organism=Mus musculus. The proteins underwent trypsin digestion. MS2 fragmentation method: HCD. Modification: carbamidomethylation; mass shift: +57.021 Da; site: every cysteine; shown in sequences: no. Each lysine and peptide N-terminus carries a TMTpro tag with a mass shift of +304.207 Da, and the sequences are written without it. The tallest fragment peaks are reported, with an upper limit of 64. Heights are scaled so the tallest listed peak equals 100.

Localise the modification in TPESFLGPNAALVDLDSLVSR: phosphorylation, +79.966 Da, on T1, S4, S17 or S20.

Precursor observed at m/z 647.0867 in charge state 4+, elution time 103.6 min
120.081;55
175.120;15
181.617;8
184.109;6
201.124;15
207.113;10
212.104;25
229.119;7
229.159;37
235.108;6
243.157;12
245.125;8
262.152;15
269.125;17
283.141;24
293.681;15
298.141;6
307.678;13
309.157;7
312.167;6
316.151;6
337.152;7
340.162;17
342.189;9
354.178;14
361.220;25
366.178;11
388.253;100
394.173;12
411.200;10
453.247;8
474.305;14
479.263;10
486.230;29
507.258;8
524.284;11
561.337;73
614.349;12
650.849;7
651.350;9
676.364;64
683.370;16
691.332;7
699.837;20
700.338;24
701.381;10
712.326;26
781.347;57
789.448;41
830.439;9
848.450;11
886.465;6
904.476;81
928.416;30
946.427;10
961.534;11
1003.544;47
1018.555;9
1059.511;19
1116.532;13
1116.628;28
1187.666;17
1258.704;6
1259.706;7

It is on T1, making the peptide T[Phospho]PESFLGPNAALVDLDSLVSR. b1 at 486.230 and b3 at 712.326 will fit T1 but will not fit S4. Checked against y5 at 561.337, y6 at 676.364 and y8 at 904.476: T1 fits, no fit for S17. Agreement with y5 at 561.337, y6 at 676.364 and y8 at 904.476 is found for T1 but not for S20.

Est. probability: 99%
Peak identities:
m/z 120.081: imm(F)
m/z 175.120: y1
m/z 184.109: internal PN-28
m/z 201.124: internal SL
m/z 207.113: internal SF-28
m/z 212.104: internal PN
m/z 229.119: internal DL
m/z 235.108: internal SF
m/z 245.125: y2-17
m/z 262.152: y2
m/z 269.125: internal GPN
m/z 283.141: internal PNA
m/z 298.141: internal LDS-18
m/z 316.151: internal LDS
m/z 340.162: internal GPNA
m/z 354.178: internal PNAA
m/z 361.220: y3
m/z 474.305: y4
m/z 486.230: b1
m/z 561.337: y5
m/z 614.349: b3-98
m/z 676.364: y6
m/z 701.381: b4-98
m/z 712.326: b3
m/z 781.347: b4-18
m/z 789.448: y7
m/z 848.450: b5-98
m/z 886.465: y8-18
m/z 904.476: y8
m/z 928.416: b5-18
m/z 946.427: b5
m/z 961.534: b6-98
m/z 1003.544: y9
m/z 1018.555: b7-98
m/z 1059.511: b6
m/z 1116.532: b7
m/z 1116.628: y10
m/z 1187.666: y11
m/z 1258.704: y12
m/z 1259.706: y12 13C